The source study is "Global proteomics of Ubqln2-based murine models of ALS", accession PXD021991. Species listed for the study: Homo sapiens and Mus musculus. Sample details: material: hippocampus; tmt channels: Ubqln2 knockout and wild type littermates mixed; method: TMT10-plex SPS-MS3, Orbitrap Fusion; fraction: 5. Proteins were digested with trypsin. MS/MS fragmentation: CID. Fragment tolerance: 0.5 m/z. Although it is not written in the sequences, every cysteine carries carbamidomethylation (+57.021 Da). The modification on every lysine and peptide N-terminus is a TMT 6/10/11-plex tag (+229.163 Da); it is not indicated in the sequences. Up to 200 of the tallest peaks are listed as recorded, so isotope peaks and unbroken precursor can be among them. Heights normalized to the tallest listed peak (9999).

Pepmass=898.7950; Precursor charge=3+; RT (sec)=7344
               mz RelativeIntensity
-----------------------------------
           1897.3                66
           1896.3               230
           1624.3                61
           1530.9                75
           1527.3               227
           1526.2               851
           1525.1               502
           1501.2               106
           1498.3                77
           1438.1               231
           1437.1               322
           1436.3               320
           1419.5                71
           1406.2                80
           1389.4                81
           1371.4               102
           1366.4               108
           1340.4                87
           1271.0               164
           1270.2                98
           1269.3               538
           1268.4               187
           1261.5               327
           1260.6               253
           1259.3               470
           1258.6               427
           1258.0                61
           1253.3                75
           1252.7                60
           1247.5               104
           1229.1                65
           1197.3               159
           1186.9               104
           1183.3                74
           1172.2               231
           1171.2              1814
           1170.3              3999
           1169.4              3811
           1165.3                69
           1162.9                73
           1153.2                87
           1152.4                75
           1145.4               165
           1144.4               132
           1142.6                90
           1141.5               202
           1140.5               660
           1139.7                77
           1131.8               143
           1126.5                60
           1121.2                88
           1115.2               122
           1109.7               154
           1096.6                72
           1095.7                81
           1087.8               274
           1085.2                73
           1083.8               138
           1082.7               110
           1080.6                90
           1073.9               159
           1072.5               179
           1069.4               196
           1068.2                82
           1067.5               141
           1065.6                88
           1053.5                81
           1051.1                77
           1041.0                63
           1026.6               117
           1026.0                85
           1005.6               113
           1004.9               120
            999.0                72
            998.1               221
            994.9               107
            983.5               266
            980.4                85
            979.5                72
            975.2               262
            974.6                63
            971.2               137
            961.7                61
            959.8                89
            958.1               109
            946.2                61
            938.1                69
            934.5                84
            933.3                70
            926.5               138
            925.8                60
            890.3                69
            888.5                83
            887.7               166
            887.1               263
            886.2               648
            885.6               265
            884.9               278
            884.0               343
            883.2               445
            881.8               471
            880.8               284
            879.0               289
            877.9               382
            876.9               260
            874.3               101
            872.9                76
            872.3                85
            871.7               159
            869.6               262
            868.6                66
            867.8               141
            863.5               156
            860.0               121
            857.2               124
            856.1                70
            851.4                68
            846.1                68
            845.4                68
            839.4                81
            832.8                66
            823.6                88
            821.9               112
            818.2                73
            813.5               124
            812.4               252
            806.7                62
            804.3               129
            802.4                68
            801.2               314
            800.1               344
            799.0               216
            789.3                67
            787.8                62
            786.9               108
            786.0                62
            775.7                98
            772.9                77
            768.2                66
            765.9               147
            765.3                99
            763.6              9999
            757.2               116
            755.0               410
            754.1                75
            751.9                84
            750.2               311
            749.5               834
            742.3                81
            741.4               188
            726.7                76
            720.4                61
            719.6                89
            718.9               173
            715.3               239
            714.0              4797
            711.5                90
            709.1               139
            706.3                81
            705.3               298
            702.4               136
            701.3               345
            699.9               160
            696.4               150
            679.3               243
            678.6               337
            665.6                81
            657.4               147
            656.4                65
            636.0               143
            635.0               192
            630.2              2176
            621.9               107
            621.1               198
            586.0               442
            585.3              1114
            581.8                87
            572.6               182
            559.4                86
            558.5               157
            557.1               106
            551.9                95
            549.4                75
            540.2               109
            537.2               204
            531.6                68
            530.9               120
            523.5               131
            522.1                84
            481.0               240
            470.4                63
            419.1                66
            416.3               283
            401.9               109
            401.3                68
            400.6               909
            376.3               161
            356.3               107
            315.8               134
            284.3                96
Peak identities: 416.3 y3, 701.3 y6, 886.2 y8, 1169.4 y10, 585.3 y10 2+, 800.1 b6, 400.6 b6 2+, 1258.6 b10, 630.2 b10 2+, 714.0 b12 2+, 763.6 b13 2+, 1260.6 b22 2+, 702.4 y6 iso1, 887.1 y8 iso1
Best hit: RGNAGDCLANPAVPWGQGIDIQR
How sure: 99%
Close rivals: none close
Modified residues: only the fixed ones
Calculated mass: 2693.3659 Da
Precursor error: -1.0 ppm
Matched intensity: 43%
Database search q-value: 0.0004